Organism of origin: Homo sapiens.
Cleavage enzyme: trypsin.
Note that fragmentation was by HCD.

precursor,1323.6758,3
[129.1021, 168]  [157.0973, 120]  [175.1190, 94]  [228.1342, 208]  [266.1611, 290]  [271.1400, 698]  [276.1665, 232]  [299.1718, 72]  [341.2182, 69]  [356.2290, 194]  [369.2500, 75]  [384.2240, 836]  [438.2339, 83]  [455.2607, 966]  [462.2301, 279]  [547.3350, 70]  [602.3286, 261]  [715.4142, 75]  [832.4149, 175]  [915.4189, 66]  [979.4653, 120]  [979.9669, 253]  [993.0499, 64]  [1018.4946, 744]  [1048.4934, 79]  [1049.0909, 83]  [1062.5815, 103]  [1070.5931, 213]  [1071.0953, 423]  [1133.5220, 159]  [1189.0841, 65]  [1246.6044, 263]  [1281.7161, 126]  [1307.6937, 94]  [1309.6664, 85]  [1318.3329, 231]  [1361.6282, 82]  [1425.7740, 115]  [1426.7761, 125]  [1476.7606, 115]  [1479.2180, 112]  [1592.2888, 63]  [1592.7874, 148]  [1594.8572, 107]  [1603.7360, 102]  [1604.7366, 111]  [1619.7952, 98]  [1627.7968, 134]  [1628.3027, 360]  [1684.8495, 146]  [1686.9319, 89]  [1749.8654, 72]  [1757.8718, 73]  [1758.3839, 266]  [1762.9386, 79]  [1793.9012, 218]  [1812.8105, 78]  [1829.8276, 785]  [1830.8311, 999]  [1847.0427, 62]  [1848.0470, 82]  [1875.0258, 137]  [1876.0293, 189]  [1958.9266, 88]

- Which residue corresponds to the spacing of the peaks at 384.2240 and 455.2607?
  The gap is 71.0367, which matches alanine (A), residue mass 71.0371.

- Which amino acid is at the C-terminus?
  R (arginine).

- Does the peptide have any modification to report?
  Yes. On the peptide: carbamylation on the N-terminus.

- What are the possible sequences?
  1. [+43.0058]-LNLAFIANLFNRYPALHKPENQDIDWGALEGETR	high

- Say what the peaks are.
  175.12 = y_1; 276.17 = y_2; 462.23 = y_4; 832.41 = y_8; 1018.49 = y_9; 1133.52 = y_10; 1246.60 = y_11; 1361.63 = y_12; 1603.74 = y_14; 1829.83 = y_16; 915.42 = y_16(2+); 979.47 = y_17(2+); 1592.29 = y_27(2+); 1627.80 = y_28(2+); 1757.87 = y_30(2+); 157.10 = b_1; 271.14 = b_2; 384.22 = b_3; 455.26 = b_4; 602.33 = b_5; 715.41 = b_6; 1875.03 = b_16; 1070.59 = b_18(2+); 1812.81 = y_16-NH3; 438.23 = b_4-NH3; 129.10 = a_1; 356.23 = a_3; 1847.04 = a_16; 228.13 = internal NL; 266.16 = internal HK; 299.17 = internal NLA; 547.34 = internal PALHK; 979.97 = y_17(2+)+i; 1071.10 = b_18(2+)+i; 1592.79 = y_27(2+)+i; 1604.74 = y_14+i; 1628.30 = y_28(2+)+i; 1758.38 = y_30(2+)+i; 1830.83 = y_16+i; 1848.05 = a_16+i; 1876.03 = b_16+i

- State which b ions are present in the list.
  b1, b2, b3, b4, b5, b6, b16 and b18.

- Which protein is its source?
  Plastin-2 (LCP1, P13796), residues 362 to 395.

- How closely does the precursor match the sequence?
  m/z calculated: 1323.6729. Resulting error: +2.2 ppm.